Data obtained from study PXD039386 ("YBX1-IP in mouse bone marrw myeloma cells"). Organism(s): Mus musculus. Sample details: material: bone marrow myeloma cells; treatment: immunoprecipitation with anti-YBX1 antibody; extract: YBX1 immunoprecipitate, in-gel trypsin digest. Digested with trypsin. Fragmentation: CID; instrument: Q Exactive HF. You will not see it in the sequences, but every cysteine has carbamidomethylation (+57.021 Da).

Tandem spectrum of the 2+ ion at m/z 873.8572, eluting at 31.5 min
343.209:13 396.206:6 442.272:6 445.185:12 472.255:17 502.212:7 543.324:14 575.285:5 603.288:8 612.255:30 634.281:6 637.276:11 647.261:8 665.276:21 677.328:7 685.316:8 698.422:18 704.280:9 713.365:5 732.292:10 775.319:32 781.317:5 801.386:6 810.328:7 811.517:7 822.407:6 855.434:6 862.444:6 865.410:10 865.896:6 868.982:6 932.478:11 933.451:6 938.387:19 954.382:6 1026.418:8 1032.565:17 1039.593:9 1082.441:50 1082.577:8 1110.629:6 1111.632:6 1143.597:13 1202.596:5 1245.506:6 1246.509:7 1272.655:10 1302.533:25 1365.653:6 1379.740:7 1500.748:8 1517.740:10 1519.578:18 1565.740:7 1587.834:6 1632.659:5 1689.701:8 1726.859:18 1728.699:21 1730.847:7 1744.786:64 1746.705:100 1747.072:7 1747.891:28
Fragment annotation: 445.185 b5; 502.212 b6; 612.255 y5; 637.276 a7; 647.261 b7-H2O; 665.276 b7; 704.280 b8-H2O; 775.319 y6; 938.387 y7; 954.382 b10-H2O; 1082.441 y9; 1245.506 y10; 1246.509 y10 isotope; 1302.533 y11; 1519.578 y13; 1632.659 y14; 1689.701 y15; 1746.705 precursor
Candidates:
#1 GGLGCGYGSYYGCGYR | almost certain
Modifications: only the fixed ones; Formula: C75H103N21O24S2; Precursor error: +4.1 ppm; Matched intensity: 44%; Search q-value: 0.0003; Specificity: one end was not made by the enzyme